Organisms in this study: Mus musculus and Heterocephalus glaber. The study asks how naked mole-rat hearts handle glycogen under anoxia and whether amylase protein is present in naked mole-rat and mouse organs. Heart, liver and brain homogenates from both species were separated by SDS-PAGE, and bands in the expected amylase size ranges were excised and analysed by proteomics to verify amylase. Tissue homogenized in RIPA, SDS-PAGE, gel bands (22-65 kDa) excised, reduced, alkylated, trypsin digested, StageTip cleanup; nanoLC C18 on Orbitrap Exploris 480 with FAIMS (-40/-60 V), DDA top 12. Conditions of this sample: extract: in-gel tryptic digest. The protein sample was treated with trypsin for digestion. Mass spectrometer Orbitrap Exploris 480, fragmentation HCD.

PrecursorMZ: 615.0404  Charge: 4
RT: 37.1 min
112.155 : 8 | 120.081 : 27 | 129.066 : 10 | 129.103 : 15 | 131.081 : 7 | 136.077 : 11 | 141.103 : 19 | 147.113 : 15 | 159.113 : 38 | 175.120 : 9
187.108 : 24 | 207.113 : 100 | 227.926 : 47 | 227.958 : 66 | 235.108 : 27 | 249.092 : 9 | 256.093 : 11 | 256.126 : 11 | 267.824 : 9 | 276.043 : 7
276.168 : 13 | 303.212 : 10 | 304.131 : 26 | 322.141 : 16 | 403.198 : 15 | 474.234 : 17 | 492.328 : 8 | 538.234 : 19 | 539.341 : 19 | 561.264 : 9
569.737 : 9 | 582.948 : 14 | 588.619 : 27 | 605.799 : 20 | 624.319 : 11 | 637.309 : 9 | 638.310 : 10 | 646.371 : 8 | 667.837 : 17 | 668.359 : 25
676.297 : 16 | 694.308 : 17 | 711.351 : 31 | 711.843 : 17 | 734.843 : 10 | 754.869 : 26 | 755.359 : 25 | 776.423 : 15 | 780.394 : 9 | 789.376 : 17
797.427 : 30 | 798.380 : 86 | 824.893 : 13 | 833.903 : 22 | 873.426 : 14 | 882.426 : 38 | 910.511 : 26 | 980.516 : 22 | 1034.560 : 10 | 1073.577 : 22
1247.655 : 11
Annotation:
147.113 y1
303.212 y2
539.341 y4
797.427 y6
910.511 y7
1073.577 y8
624.319 y9++
667.837 y10++
711.351 y11++
754.869 y12++
798.380 y13++
833.903 y14++
882.426 y15++
588.619 y15+++
235.108 b2
322.141 b3
694.308 b7
129.103 y1-H2O
780.394 y6-NH3
789.376 y13-H2O++
824.893 y14-H2O++
873.426 y15-H2O++
304.131 b3-H2O
403.198 b4-H2O
474.234 b5-H2O
561.264 b6-H2O
676.297 b7-H2O
207.113 a2
159.113 int(SV-CO)
187.108 int(SV)
538.234 int(SC[Propionamide]YL)
120.081 imm. F
136.077 imm. Y
Proposed peptides:
- SFSVASDPASSSSC[Propionamide]YLEEHVRK (0.90)
Molecular formula: C104H161N29O38S
Calculated monoisotopic mass: 2456.1278 Da
Precursor mass error: +1.9 ppm
Explained intensity: 65%
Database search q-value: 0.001
Precursor neutral mass: 2456.132 Da
Stretches of unproven order: S1-F2, V4-D7, H19-V20